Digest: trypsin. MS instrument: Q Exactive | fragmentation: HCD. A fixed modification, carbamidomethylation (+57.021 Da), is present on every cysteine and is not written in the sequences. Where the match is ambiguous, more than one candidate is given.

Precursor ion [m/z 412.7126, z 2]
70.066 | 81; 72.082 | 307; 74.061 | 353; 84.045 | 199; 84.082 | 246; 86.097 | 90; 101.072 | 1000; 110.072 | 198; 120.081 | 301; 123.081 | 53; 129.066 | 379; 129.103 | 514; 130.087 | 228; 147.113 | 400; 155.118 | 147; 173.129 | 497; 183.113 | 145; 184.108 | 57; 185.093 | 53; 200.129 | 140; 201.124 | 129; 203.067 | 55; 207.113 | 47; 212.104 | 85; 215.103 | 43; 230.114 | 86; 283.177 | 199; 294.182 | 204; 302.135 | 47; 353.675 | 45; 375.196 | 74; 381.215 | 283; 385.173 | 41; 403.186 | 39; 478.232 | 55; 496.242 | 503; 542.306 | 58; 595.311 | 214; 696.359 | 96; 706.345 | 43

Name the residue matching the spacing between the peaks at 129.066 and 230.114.
A gap of 101.048 fits threonine (T), residue mass 101.048.

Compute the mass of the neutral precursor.
823.411 Da, which is the difference m/z − 1.00728 multiplied by 2.

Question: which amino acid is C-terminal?
The residue is lysine (K).

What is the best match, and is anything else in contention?
GATVDSFK [almost certain]

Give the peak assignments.
y1 at 147.113 | y2 at 294.182 | y3 at 381.215 | y4 at 496.242 | y5 at 595.311 | y6 at 696.359 | b2 at 129.066 | b3 at 230.114 | y1-H2O at 129.103 | y1-NH3 at 130.087 | y4-H2O at 478.232 | y7-H2O^2+ at 375.196 | b3-H2O at 212.104 | a2 at 101.072 | int(TV-CO) at 173.129 | int(TV-H2O) at 183.113 | int(TV) at 201.124 | int(DS) at 203.067 | int(VD) at 215.103 | int(VDS) at 302.135 | int(TVDS) at 403.186 | Imm-V at 72.082 | Imm-T at 74.061 | Imm-K-NH3 at 84.082 | Imm-F at 120.081

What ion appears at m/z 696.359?
The peak at m/z 696.359 is y6: the last 6 residues (TVDSFK), charge 1+.

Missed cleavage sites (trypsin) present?
There are none.